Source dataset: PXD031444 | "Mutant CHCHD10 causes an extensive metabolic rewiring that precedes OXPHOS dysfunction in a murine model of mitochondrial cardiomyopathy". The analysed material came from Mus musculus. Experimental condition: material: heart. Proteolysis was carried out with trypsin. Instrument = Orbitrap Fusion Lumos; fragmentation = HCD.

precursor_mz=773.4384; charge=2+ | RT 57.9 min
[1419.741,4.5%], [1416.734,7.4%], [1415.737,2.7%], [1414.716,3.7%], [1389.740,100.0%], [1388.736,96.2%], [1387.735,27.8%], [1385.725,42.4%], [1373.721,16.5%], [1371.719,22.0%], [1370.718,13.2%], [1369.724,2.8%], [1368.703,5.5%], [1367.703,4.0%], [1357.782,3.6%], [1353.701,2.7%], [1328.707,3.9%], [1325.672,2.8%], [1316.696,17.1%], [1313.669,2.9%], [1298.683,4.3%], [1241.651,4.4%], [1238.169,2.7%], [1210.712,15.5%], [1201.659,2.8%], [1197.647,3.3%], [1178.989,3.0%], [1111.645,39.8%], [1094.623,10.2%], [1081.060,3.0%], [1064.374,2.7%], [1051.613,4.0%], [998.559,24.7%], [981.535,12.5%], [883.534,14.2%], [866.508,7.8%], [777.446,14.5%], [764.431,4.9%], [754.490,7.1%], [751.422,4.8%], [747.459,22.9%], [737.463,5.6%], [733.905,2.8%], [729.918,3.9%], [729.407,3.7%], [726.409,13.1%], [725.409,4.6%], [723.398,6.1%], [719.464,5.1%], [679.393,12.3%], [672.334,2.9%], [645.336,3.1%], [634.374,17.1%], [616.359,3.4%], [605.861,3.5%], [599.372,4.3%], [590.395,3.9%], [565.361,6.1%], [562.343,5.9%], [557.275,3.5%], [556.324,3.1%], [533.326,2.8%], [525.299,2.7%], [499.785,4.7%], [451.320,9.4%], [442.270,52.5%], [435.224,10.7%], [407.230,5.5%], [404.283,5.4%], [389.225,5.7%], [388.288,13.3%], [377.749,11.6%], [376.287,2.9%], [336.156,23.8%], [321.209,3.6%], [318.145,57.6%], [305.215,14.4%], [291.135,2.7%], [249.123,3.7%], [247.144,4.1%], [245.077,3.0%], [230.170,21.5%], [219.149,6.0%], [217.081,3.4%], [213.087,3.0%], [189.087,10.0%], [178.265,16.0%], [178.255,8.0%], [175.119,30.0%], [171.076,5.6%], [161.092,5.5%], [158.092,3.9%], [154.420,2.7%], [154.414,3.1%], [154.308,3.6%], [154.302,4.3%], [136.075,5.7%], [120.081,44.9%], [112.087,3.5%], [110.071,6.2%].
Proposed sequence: STFVLDEFK[TMTpro]R
Conf.: 0.99
Mods: a TMTpro tag on K9 | Chemical formula: C65[13C]7H113N15[15N]2O20 | Precursor mass error: +6.4 ppm | Explained intensity: 35% | Cleavages seen: 8 of 9 | Protein: Elongation factor 1-gamma (Eef1g, Q9D8N0) | Location: 286-295 | Neutral mass: 1544.862 Da
Identified fragments: 112.09 immonium R-NH3; 120.08 immonium F; 158.09 y1-NH3; 161.09 a2; 171.08 b2-H2O; 175.12 y1; 189.09 b2; 305.22 cleaved tag; 318.15 b3-H2O; 336.16 b3; 407.23 a4; 435.22 b4; 499.79 y5^2; 556.32 y6^2; 590.40 y2-NH3; 605.86 y7^2; 679.39 y8^2; 729.92 y9^2; 737.46 y3-NH3; 754.49 y3; 764.43 precursor-H2O^2; 866.51 y4-NH3; 883.53 y4; 981.54 y5-NH3; 998.56 y5; 1094.62 y6-NH3; 1111.65 y6; 1210.71 y7; 1357.78 y8